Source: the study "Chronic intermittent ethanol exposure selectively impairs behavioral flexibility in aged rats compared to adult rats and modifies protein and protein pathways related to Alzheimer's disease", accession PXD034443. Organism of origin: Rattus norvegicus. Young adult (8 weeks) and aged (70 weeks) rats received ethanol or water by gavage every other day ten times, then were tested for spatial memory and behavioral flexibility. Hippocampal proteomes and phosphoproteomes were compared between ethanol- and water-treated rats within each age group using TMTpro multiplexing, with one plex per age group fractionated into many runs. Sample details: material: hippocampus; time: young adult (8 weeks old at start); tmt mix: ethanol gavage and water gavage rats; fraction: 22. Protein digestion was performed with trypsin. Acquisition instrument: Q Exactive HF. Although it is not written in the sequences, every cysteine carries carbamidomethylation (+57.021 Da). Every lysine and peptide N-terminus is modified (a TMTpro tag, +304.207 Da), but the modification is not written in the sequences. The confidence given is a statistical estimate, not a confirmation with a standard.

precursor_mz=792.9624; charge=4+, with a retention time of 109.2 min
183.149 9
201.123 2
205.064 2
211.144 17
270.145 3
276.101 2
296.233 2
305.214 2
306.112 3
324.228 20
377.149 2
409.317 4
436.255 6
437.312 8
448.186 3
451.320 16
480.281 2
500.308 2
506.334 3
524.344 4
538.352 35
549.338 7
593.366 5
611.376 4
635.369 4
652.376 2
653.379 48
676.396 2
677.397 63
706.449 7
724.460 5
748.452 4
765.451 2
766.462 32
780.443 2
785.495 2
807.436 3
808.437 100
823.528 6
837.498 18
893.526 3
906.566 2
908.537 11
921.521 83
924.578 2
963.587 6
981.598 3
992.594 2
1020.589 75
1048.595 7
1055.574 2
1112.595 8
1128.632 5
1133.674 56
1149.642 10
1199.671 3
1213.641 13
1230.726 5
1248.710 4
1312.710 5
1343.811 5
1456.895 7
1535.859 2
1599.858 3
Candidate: MLQMLVLPLIISSLVTGM(+15.99)AALDSK (prob. 99%)
Modified residues: oxidation on M18
Elemental formula: C130[13C]14H252N28[15N]4O39S3
Observed mass: 3167.820 Da
Order taken from the database: S12-L14
Fragment ions:
internal LP-CO: 183.149
internal IS: 201.123
internal GM(+15.99): 205.064
internal LP: 211.144
internal GM(+15.99)A: 276.101
tag ion: 305.214
internal TGM(+15.99): 306.112
internal LPL: 324.228
internal TGM(+15.99)A: 377.149
b1: 436.255
internal LPLI: 437.312
y1: 451.320
internal PLIIS: 524.344
y2: 538.352
b2: 549.338
internal PLIISS: 611.376
y3-H2O: 635.369
y3: 653.379
b3: 677.397
y4-H2O: 748.452
y4: 766.462
a4: 780.443
b4: 808.437
y5: 837.498
a5: 893.526
y6: 908.537
b5: 921.521
a6: 992.594
b6: 1020.589
y8-CH4SO: 1048.595
y7: 1055.574
y8: 1112.595
b7: 1133.674
y9-CH4SO: 1149.642
y9: 1213.641
b8: 1230.726
y10-CH4SO: 1248.710
y10: 1312.710
b9: 1343.811
b10: 1456.895
y13-CH4SO: 1535.859
y13: 1599.858